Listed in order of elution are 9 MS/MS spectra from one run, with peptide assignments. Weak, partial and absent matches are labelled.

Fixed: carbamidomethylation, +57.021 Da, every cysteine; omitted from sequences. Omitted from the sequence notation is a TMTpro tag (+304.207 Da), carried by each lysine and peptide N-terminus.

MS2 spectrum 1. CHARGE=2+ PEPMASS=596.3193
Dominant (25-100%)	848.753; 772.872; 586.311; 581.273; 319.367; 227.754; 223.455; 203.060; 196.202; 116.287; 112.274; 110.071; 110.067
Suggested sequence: none found

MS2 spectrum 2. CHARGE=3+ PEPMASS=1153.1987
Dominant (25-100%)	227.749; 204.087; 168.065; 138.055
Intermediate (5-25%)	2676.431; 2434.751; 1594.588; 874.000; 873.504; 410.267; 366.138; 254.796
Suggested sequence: unidentified

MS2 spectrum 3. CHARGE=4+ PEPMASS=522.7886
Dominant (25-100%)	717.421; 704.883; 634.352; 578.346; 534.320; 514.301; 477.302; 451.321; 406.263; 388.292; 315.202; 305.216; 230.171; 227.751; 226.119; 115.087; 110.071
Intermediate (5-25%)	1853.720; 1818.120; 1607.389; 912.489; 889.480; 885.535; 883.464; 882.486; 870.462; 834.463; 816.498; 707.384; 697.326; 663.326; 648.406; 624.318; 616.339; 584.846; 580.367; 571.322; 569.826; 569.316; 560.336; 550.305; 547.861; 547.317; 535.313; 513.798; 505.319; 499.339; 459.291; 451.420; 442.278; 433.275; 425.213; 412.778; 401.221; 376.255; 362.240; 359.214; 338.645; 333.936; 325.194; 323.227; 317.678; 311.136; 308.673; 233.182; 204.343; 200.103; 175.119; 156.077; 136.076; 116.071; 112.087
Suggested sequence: unknown

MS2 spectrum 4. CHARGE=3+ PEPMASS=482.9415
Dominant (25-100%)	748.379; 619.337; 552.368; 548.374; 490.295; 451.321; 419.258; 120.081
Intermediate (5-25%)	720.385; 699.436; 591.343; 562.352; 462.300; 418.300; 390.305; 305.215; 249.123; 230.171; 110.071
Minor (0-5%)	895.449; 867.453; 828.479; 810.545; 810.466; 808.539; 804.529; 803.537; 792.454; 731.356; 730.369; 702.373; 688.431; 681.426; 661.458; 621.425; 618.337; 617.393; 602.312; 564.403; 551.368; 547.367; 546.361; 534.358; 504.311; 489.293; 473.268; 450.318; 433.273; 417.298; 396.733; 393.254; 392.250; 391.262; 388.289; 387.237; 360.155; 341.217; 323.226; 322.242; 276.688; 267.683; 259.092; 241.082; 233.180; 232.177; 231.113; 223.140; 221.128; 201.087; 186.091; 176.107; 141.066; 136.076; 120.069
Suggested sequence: NAEEFTK (confidence 90%)
Theoretical neutral mass: 1445.8011 Da | Intensity explained: 75% | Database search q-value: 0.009 | Stretches of unproven order: none
Fragment matches: 120.081 imm F | 201.087 internal AE | 221.128 internal FT-CO | 231.113 internal FT-H2O | 241.082 internal EE-H2O | 249.123 internal FT | 259.092 internal EE | 267.683 y2-H2O^2 | 276.688 y2^2 | 305.215 tag ion | 341.217 y3-H2O^2 | 391.262 a1 | 419.258 b1 | 451.321 y1 | 462.300 a2 | 473.268 b2-NH3 | 490.295 b2 | 534.358 y2-H2O | 552.368 y2 | 591.343 a3 | 602.312 b3-NH3 | 619.337 b3 | 681.426 y3-H2O | 699.436 y3 | 720.385 a4 | 730.369 b4-H2O | 731.356 b4-NH3 | 748.379 b4 | 810.466 y4-H2O | 828.479 y4 | 867.453 a5 | 895.449 b5

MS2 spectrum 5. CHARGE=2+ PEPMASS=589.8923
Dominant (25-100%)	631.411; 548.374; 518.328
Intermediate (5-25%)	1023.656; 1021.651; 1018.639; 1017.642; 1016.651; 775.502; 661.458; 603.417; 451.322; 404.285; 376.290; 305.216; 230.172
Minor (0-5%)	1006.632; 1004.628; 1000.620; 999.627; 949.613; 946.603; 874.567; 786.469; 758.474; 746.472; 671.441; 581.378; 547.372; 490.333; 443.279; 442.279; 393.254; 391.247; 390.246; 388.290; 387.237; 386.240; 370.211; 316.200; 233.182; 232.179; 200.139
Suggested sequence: not identified

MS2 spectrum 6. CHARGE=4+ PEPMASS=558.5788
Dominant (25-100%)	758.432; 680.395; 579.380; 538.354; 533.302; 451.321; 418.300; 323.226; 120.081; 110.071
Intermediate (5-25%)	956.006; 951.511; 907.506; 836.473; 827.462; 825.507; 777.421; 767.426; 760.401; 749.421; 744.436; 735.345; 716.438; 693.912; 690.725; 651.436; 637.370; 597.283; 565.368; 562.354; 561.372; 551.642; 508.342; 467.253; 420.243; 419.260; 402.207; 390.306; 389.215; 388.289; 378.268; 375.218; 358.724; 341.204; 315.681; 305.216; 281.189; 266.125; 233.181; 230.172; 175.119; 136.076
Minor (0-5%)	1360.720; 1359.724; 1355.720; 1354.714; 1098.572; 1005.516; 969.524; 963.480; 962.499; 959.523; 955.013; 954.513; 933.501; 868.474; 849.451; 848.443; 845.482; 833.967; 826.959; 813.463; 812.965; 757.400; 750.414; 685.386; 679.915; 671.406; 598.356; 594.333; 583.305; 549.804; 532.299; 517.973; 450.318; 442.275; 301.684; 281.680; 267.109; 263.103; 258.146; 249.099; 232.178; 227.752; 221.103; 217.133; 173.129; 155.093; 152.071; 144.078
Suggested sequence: not identified

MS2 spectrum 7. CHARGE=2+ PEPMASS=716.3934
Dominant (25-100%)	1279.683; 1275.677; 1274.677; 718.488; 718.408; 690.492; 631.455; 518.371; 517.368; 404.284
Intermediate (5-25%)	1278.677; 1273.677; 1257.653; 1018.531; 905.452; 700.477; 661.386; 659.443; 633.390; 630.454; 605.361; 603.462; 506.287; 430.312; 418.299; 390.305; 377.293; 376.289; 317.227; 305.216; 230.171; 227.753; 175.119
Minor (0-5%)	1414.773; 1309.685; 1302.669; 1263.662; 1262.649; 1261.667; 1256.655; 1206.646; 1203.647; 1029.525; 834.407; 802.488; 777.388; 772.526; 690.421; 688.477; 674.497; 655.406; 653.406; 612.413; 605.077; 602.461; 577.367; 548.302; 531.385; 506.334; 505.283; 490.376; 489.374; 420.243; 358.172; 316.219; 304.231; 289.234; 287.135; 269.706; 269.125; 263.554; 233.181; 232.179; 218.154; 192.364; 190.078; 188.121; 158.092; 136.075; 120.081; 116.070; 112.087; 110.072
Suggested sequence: no peptide assigned

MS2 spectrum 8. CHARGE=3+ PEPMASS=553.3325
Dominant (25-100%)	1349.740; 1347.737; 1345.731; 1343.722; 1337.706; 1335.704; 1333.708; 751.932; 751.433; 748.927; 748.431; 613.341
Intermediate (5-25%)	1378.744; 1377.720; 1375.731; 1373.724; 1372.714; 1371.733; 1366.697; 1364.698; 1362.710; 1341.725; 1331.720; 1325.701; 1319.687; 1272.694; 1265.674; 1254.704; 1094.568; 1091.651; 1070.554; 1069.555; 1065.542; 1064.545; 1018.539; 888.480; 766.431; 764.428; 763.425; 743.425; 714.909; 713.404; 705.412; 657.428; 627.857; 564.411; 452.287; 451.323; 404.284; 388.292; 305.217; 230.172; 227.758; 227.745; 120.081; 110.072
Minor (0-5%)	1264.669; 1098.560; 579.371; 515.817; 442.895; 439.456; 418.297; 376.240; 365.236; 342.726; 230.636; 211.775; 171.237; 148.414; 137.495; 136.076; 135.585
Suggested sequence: unidentified

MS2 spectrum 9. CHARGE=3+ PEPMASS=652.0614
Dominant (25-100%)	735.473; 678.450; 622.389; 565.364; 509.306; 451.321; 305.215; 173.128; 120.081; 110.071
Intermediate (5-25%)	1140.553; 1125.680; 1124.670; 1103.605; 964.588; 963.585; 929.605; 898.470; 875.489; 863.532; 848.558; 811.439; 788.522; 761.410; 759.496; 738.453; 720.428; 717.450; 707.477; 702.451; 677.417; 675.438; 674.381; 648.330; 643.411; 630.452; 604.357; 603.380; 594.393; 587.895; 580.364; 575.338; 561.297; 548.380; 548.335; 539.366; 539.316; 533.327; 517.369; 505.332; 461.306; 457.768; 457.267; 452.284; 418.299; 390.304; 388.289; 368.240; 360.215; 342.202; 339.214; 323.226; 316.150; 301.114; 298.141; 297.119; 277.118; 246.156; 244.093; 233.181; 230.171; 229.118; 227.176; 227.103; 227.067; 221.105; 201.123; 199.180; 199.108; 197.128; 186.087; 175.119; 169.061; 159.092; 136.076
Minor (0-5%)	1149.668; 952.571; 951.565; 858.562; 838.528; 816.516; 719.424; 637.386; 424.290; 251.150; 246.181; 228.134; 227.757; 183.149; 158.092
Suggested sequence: unidentified

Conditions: The sample under study is from Homo sapiens. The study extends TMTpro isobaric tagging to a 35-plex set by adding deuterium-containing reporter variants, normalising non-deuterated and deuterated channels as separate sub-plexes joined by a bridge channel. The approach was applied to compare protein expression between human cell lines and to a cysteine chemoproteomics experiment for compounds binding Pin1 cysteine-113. Conditions of this sample: material: cells. The protease here was trypsin. The fragments were produced by HCD.